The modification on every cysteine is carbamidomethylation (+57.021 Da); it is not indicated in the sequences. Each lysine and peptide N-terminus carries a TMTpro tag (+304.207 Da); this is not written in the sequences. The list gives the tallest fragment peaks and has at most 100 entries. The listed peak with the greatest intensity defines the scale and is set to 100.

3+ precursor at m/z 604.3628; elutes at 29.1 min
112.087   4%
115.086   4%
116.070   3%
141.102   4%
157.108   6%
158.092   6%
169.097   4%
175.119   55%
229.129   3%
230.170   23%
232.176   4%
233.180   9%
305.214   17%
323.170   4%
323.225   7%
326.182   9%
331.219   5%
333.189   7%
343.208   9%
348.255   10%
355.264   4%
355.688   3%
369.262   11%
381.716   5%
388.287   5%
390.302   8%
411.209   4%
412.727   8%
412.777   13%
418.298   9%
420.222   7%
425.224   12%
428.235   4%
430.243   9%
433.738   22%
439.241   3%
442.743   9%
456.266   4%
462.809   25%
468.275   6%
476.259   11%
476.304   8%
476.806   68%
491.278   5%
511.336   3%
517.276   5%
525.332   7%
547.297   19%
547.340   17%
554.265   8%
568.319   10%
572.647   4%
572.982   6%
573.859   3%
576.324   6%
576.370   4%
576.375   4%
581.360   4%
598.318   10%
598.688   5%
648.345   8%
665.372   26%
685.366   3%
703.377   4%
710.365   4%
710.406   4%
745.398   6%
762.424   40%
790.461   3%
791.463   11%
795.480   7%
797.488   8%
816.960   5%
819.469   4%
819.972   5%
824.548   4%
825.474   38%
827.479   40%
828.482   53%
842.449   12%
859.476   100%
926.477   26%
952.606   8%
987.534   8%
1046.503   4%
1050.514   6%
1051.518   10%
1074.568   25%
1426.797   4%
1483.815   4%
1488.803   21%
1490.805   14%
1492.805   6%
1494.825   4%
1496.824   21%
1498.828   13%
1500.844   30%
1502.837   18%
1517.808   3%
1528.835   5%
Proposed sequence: KSQPPPPQPAR [99%]
Mods: only the fixed ones | Formula: C69[13C]14H137N19[15N]4O21 | Cleavages seen: 8 of 10 | Source protein: Collagen alpha-3(VI) chain (COL6A3, P12111) | Position in protein: 3078-3088 | Organism: Homo sapiens
Peak labels: R-NH3 immonium (112.087), y1-H2O (157.108), y1-NH3 (158.092), y1 (175.119), y2-NH3 (229.129), tag ion (305.214), QPP internal (323.170), y3-NH3 (326.182), y6++ (333.189), y3 (343.208), b1++ (369.262), y7++ (381.716), b2++ (412.777), QPPP internal (420.222), y8++ (430.243), b3++ (476.806), PPPPQ internal (517.276), b4++ (525.332), y5 (568.319), b5++ (573.859), precursor-NH3+++ (598.688), y6-NH3 (648.345), y6 (665.372), y7-NH3 (745.398), y7 (762.424), b2 (824.548), y8-NH3 (842.449), y8 (859.476), b3 (952.606), y9 (987.534), y10 (1074.568)

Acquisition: Sample: Homo sapiens. Digestion: trypsin. Mass spectrometer Orbitrap Exploris 480, fragmentation HCD.